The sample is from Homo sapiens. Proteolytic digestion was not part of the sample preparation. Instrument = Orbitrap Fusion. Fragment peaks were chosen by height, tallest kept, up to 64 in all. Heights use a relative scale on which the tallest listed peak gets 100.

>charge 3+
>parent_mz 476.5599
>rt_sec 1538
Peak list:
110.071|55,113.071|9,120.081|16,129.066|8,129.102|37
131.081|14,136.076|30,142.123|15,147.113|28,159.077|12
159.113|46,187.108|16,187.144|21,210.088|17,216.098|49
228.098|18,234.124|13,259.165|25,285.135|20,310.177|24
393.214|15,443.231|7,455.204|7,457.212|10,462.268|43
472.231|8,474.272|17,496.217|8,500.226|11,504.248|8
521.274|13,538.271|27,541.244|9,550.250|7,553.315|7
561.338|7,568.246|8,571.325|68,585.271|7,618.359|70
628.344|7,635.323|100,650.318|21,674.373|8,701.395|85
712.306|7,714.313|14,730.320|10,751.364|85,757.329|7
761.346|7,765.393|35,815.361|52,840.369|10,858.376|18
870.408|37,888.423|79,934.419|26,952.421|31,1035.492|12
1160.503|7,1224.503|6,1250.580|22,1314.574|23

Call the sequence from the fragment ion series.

For precursor m/z 476.5599 and charge 3+: neutral mass 1426.658 Da.

The y ladder begins at 19.018 (water plus a proton) and is read from the C-terminus:
y1 147.113: +128.095 = K
y2 310.177: +163.064 = Y
y3 457.212: +147.035 = M(+15.99)
y4 585.271: +128.059 = Q
y5 714.313: +129.042 = E
y6 815.361: +101.048 = T
y7 952.421: +137.060 = H
y ion 1314.574: +362.153 = an open gap
From the final y ion to the whole peptide (MH+): 113.09 = L/I

Partial sequence: L[362.153 Da]HTEQM(+15.99)YK. Any L could be I.

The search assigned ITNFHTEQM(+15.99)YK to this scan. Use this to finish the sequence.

362.153 = TNF (calculated 362.159)
Peptide mass: 1426.655 Da (calculated).

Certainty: 99%
Assigned peaks:
110.071 → Imm-H
120.081 → Imm-F
129.102 → y1-H2O
136.076 → Imm-Y
147.113 → y1
187.144 → a2
310.177 → y2
393.214 → y3-CH4SO
457.212 → y3
496.217 → internal HTEQ
500.226 → internal TNFH
521.274 → y4-CH4SO
541.244 → y8-H2O 2+
550.250 → y8 2+
568.246 → y4-NH3
585.271 → y4
650.318 → y5-CH4SO
714.313 → y5
751.364 → y6-CH4SO
815.361 → y6
888.423 → y7-CH4SO
952.421 → y7
1035.492 → y8-CH4SO
1250.580 → y10-CH4SO
1314.574 → y10
Apparently also in the isolation window: SVM(+15.99)GVTVSR/2 at m/z 476.25, with b2 187.108, y4 462.268, y5 561.338, y6 618.359, y7 765.393